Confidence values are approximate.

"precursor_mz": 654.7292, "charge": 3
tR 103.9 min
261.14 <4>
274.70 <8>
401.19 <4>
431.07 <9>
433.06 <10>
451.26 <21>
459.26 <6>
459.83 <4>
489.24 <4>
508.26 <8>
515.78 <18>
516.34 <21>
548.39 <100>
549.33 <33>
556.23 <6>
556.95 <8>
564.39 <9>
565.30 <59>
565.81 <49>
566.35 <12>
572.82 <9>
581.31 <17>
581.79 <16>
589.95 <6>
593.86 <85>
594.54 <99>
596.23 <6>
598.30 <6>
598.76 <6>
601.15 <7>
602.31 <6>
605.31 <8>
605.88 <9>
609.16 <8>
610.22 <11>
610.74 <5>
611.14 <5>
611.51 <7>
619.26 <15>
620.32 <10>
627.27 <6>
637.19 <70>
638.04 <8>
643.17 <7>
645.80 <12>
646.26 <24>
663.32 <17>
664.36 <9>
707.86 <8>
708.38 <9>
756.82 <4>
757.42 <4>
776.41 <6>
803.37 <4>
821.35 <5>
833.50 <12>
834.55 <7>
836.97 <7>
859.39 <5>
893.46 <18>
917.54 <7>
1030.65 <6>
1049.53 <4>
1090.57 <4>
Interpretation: (tmtpro)-AAELLDLVGLDPK(tmtpro) 0.99
Mods: a TMTpro tag on the N-terminus and a TMTpro tag on K13
Molecular formula: C77[13C]14H154N16[15N]4O26
Share of listed intensity explained: 52%
Order not shown by the fragments: A1-L4
Peak labels:
261.14 <4> (unassigned)
274.70 <8> (y2(2+))
401.19 <4> (unassigned)
431.07 <9> (unassigned)
433.06 <10> (unassigned)
451.26 <21> (y1)
459.26 <6> (b6(2+))
459.83 <4> (unassigned)
489.24 <4> (unassigned)
508.26 <8> (unassigned)
515.78 <18> (b7(2+))
516.34 <21> (unassigned)
548.39 <100> (y2)
549.33 <33> (y2 isotope)
556.23 <6> (unassigned)
556.95 <8> (unassigned)
564.39 <9> (unassigned)
565.30 <59> (b8(2+))
565.81 <49> (unassigned)
566.35 <12> (unassigned)
572.82 <9> (unassigned)
581.31 <17> (y8(2+))
581.79 <16> (unassigned)
589.95 <6> (unassigned)
593.86 <85> (b9(2+))
594.54 <99> (unassigned)
596.23 <6> (unassigned)
598.30 <6> (unassigned)
598.76 <6> (unassigned)
601.15 <7> (unassigned)
602.31 <6> (unassigned)
605.31 <8> (unassigned)
605.88 <9> (unassigned)
609.16 <8> (unassigned)
610.22 <11> (unassigned)
610.74 <5> (unassigned)
611.14 <5> (unassigned)
611.51 <7> (unassigned)
619.26 <15> (unassigned)
620.32 <10> (unassigned)
627.27 <6> (unassigned)
637.19 <70> (y9(2+))
638.04 <8> (unassigned)
643.17 <7> (unassigned)
645.80 <12> (unassigned)
646.26 <24> (y3-NH3)
663.32 <17> (y3)
664.36 <9> (y3 isotope)
707.86 <8> (unassigned)
708.38 <9> (b11(2+))
756.82 <4> (unassigned)
757.42 <4> (unassigned)
776.41 <6> (y4)
803.37 <4> (unassigned)
821.35 <5> (unassigned)
833.50 <12> (y5)
834.55 <7> (y5 isotope)
836.97 <7> (unassigned)
859.39 <5> (unassigned)
893.46 <18> (unassigned)
917.54 <7> (b6)
1030.65 <6> (b7)
1049.53 <4> (unassigned)
1090.57 <4> (unassigned)

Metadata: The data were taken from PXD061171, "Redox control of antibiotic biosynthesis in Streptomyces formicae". In terms of species, the sample is from Streptomyces formicae. Sample conditions: material: whole-cell biomass; medium: SFM agar; time: 5 days growth. For digestion, trypsin was used. Setup: Orbitrap Eclipse, CID. Fragment tolerance: 0.5 m/z.